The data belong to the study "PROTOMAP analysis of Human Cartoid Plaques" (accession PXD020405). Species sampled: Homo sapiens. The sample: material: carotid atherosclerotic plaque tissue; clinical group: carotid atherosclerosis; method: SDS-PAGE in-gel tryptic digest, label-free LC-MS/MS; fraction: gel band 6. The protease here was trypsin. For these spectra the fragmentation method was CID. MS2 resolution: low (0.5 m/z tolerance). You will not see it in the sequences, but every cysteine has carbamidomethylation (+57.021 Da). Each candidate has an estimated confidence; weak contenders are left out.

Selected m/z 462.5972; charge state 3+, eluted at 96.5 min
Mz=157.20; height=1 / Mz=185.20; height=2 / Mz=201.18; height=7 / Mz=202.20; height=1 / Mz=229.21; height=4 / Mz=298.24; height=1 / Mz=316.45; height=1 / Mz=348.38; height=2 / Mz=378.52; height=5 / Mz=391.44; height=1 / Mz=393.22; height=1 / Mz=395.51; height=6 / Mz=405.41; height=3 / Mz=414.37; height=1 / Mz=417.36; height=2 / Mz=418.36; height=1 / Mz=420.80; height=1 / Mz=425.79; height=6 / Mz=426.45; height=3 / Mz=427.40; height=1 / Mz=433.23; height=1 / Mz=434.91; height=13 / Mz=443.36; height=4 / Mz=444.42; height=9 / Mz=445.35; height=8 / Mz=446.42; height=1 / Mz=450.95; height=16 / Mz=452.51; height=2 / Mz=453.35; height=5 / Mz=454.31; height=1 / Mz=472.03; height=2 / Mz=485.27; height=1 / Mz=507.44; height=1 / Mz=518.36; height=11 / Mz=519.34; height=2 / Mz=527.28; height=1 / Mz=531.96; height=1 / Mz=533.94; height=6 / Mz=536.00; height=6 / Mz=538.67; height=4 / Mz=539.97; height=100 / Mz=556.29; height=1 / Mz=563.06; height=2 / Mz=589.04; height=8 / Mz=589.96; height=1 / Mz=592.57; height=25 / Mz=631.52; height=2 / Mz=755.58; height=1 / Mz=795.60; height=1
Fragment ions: y3 +ELR at 417.36, y4 +T at 518.36, y5 +L at 631.52, b2 +AL at 185.20, b5 +LQN at 539.97, b7(2+) +NT at 378.52, b8(2+) +L at 434.91, y10-18(2+) at 592.57, b8-18(2+) at 425.79, y4+i at 519.34
Rank 1: ALLQNNTLTELR, near certain
Chemical formula: C59H104N18O20 | Theoretical neutral mass: 1384.7674 Da | Precursor mass error: +1.7 ppm | Bond coverage: 5 of 11 | Species: Homo sapiens | Neutral mass: 1384.770 Da | Order not fixed by the main ion series: A1-L2, L3-N5, N6-T7, E10-R12